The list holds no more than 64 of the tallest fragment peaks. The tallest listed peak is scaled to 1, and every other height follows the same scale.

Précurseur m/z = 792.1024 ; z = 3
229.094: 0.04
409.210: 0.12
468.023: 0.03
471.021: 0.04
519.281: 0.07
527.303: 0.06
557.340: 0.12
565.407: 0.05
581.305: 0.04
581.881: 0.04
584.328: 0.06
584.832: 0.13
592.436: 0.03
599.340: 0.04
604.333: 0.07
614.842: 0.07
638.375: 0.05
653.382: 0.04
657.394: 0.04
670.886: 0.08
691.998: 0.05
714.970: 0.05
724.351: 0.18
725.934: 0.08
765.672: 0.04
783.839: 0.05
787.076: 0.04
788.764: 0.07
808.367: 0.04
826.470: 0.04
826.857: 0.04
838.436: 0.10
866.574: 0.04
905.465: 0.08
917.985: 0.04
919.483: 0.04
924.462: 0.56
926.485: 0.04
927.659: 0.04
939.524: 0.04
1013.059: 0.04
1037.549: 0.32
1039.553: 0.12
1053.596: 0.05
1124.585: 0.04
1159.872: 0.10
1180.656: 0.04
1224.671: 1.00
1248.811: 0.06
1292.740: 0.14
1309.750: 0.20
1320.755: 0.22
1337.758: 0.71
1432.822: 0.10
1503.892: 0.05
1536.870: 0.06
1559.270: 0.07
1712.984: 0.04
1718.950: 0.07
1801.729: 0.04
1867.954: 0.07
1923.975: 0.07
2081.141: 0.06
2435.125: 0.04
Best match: SSLIRPATINNGILSLSEVDFK
Conf.: 0.90
Modified residues: none | Chemical formula: C105H176N28O34 | Error: -2.1 ppm | Explained intensity: 55% | Protein match: ATPase/kinase involved in NAD metabolism-like protein (Fjoh_1586, A5FJJ4) | Residues: 223-244 | Stretches of unproven order: S1-R5, P6-T8, I9-N10, S15-L16, S17-V19, F21-K22
Peak assignments: 229.094 -> internal NN | 409.210 -> y3+ | 519.281 -> y9++ | 527.303 -> b10++ | 557.340 -> b5+ | 584.328 -> b11++ | 604.333 -> y11++ | 724.351 -> y6+ | 725.934 -> b14++ | 826.470 -> b8+ | 924.462 -> y8+ | 1037.549 -> y9+ | 1053.596 -> b10+ | 1224.671 -> b12+ | 1337.758 -> b13+ | 1432.822 -> b14-H2O+ | 2081.141 -> b20+

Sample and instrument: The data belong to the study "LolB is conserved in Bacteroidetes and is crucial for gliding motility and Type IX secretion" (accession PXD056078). The specimen is from Flavobacterium johnsoniae. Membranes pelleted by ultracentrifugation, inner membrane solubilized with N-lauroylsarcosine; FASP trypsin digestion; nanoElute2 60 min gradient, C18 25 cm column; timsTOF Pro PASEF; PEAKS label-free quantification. Protein cleavage by trypsin. The measurements were made on timsTOF Pro.